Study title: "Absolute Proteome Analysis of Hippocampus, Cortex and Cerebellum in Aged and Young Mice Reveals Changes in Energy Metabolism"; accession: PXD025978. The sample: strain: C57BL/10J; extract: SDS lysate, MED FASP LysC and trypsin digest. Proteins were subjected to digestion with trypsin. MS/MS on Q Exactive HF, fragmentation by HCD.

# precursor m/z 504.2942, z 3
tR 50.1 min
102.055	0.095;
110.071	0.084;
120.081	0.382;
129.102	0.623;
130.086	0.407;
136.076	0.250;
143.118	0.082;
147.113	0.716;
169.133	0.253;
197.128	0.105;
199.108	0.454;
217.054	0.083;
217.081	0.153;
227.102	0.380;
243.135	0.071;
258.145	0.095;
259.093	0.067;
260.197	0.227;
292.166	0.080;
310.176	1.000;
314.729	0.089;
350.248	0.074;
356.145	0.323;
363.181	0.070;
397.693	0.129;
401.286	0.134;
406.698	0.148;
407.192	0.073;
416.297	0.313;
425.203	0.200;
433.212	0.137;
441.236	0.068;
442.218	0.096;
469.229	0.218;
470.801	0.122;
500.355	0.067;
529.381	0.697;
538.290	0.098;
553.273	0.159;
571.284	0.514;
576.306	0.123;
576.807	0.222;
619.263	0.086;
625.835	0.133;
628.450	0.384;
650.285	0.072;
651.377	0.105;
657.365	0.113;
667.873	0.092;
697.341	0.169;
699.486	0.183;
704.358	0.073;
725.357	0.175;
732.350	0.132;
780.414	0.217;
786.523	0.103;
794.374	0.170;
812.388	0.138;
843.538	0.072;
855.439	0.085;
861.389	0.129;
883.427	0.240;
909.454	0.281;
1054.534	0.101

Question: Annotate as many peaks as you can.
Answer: 147.113 is y1, 416.297 is y3, 529.381 is y4, 628.450 is y5, 314.729 is y5 2+, 699.486 is y6, 350.248 is y6 2+, 786.523 is y7, 843.538 is y8, 470.801 is y9 2+, 571.284 is b5, 725.357 is b7, 363.181 is b7 2+, 812.388 is b8, 406.698 is b8 2+, 883.427 is b9, 442.218 is b9 2+, 129.102 is y1-H2O, 130.086 is y1-NH3, 553.273 is b5-H2O, 794.374 is b8-H2O, 397.693 is b8-H2O 2+, 433.212 is b9-H2O 2+, 102.055 is a1, 258.145 is int. SAV

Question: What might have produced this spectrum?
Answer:
1. Q(+0.98)GRLDPGSAVLLRK, 0.95

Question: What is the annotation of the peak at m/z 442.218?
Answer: mz=442.218; ion=b9 2+; description=the first 9 residues (QGRLDPGSA), charge 2+

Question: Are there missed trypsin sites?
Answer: Missed after R3 and R13; count 2.